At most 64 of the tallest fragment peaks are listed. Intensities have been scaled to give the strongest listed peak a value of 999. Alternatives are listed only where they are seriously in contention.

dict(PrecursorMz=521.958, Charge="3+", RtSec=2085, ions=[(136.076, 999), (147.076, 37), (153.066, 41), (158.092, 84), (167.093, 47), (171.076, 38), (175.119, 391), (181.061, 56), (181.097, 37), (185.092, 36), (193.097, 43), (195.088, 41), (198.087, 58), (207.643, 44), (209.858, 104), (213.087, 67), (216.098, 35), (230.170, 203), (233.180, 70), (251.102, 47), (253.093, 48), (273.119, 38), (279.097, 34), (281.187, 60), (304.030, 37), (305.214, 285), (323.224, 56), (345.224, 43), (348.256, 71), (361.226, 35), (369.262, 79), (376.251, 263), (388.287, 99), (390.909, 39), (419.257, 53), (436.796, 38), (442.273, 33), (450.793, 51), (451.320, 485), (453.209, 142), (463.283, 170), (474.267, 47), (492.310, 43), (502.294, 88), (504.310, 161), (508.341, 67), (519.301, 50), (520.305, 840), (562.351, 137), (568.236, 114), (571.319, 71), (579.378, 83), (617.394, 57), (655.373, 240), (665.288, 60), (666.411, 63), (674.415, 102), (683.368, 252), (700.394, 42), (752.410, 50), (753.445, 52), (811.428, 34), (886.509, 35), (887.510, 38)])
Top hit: (tmtpro)-ASGYQSSQK(tmtpro) - confident
Modified residues: a TMTpro tag on the N-terminus and a TMTpro tag on K9 | Formula: C55[13C]14H112N14[15N]4O22 | Theoretical neutral mass: 1562.8550 Da | Bond coverage: 8 of 8 | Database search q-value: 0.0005 | Organism: Rattus norvegicus | Order not shown by the fragments: none
What each peak is: {"136.076": "Y immonium", "198.087": "int QS-18", "216.098": "int QS", "305.214": "intact tag", "348.256": "a_1", "376.251": "b_1", "451.320": "y_1", "463.283": "b_2", "492.310": "a_3", "502.294": "b_3-18", "520.305": "b_3", "562.351": "y_2-17", "579.378": "y_2", "655.373": "a_4", "666.411": "y_3", "683.368": "b_4", "753.445": "y_4", "811.428": "b_5"}

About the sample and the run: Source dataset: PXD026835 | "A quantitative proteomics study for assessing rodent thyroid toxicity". The material is from Rattus norvegicus. Experimental condition: strain: Wistar (RjHan:WI), male; material: liver; fraction: 2. Proteins were digested with trypsin. Which instrument and fragmentation? Q Exactive HF and HCD.